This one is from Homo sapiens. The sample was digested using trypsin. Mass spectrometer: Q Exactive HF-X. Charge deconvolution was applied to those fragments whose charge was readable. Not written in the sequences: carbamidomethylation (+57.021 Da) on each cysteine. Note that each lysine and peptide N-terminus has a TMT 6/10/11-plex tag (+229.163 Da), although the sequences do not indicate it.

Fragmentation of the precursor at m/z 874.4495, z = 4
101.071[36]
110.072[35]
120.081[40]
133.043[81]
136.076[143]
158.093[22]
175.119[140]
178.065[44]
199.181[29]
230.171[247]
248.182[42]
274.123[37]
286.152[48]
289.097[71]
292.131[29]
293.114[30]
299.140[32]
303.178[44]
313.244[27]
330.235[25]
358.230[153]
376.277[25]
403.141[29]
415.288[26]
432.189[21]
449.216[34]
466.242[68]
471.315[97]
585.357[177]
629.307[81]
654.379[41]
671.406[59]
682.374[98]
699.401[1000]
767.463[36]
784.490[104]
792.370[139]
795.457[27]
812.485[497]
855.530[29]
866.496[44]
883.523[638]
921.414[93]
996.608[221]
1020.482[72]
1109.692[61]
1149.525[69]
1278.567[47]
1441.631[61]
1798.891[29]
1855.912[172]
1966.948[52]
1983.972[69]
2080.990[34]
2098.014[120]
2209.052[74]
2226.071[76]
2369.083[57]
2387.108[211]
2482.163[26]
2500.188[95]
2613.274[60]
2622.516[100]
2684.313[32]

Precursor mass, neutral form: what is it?
Applying (m/z − 1.00728) × 4 yields 3493.769 Da.

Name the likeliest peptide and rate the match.
QLNNLALLCQNQGKYEEVEYYYQR
Confidence: 99%

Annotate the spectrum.
y1 +R (175.119); y2 +Q (303.178); y3 +Y (466.242); y4 +Y (629.307); y5 +Y (792.370); y6 +E (921.414); y7 +V (1020.482); y8 +E (1149.525); y9 +E (1278.567); y10 +Y (1441.631); y11 +K (1798.891); y12 +G (1855.912); y13 +Q (1983.972); y14 +N (2098.014); y15 +Q (2226.071); b1 +Q (358.230); b2 +L (471.315); b3 +N (585.357); b4 +N (699.401); b5 +L (812.485); b6 +A (883.523); b7 +L (996.608); b8 +L (1109.692); y1-17 (158.093); y2-17 (286.152); y3-17 (449.216); y13-17 (1966.948); y14-17 (2080.990); y15-17 (2209.052); y16-17 (2369.083); y17-17 (2482.163); b4-17 (682.374); b5-17 (795.457); b6-17 (866.496); a1 (330.235); a4 (671.406); a5 (784.490); a6 (855.530); internal LC (274.123); internal CQ (289.097); internal YQ (292.131); internal YE (293.114); internal CQN (403.141); internal GK (415.288); imm Q (101.071); imm C(cam) (133.043); imm Y (136.076); tag ion (230.171)